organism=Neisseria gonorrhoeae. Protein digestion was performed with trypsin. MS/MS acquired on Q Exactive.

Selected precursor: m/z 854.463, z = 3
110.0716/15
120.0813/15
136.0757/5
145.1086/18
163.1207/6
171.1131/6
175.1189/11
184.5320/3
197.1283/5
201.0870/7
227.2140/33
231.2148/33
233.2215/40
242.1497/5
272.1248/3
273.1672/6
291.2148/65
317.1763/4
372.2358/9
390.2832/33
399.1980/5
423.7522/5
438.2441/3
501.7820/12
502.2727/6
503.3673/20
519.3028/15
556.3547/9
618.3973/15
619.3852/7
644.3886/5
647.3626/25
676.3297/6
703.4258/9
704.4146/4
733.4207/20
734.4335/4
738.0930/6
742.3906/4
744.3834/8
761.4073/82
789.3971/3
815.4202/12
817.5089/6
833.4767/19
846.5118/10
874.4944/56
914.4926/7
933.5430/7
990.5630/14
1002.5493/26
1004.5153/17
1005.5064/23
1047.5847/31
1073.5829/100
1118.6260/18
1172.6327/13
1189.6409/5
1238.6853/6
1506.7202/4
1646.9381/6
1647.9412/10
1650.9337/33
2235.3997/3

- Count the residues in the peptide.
  A total of 22 residues.

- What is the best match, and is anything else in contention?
  (itraq4)-QVFQNLQAVAEAAGGSLDDIVK(itraq4) 99%

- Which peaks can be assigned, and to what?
  * 291.2148 = y1
* 390.2832 = y2
* 503.3673 = y3
* 618.3973 = y4
* 733.4207 = y5
* 846.5118 = y6
* 423.7522 = y6++
* 933.5430 = y7
* 990.5630 = y8
* 1047.5847 = y9
* 1118.6260 = y10
* 1189.6409 = y11
* 273.1672 = b1
* 372.2358 = b2
* 519.3028 = b3
* 647.3626 = b4
* 761.4073 = b5
* 874.4944 = b6
* 1002.5493 = b7
* 1073.5829 = b8
* 1172.6327 = b9
* 502.2727 = b3-NH3
* 744.3834 = b5-NH3
* 171.1131 = internal AV
* 201.0870 = internal AE
* 242.1497 = internal LQ
* 272.1248 = internal AEA
* 120.0813 = imm. F
* 145.1086 = cleaved tag